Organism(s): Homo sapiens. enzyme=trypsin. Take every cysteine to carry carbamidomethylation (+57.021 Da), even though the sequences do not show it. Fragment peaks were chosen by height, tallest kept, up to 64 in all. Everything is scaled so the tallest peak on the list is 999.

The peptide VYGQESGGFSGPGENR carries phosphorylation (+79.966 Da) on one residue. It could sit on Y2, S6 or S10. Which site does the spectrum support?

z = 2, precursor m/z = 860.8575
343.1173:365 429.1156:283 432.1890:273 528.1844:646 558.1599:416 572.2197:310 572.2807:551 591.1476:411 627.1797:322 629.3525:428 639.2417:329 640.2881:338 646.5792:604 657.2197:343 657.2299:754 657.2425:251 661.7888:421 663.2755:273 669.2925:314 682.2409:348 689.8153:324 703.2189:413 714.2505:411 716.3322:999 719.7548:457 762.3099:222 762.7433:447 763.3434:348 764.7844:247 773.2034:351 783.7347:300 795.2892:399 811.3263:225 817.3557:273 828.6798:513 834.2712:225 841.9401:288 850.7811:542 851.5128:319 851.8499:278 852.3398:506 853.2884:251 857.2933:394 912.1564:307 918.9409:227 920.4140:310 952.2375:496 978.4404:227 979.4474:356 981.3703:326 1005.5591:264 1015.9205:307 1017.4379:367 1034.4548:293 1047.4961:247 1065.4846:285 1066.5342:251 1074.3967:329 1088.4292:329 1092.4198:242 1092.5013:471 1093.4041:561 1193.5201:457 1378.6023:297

With the modification on Y2 there is a fit to b4 at 528.1844, b5 at 657.2299 and y12 at 1193.5201; with it on S6 there is not. Checked against b4 at 528.1844, b5 at 657.2299 and y7 at 716.3322: Y2 fits, no fit for S10. Assigned site Y2: VY(+79.97)GQESGGFSGPGENR.

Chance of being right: 99%
Fragment matches:
ion	m/z
int. Y(+79.97)GQ	429.1156
b4	528.1844
int. Y(+79.97)GQE	558.1599
y5	572.2807
b5	657.2299
y14++	689.8153
y7	716.3322
y15++	811.3263
precursor-H2O++	851.8499
precursor-NH3++	852.3398
y9	920.4140
b10-H2O	1074.3967
b10	1092.4198
y12	1193.5201
y14	1378.6023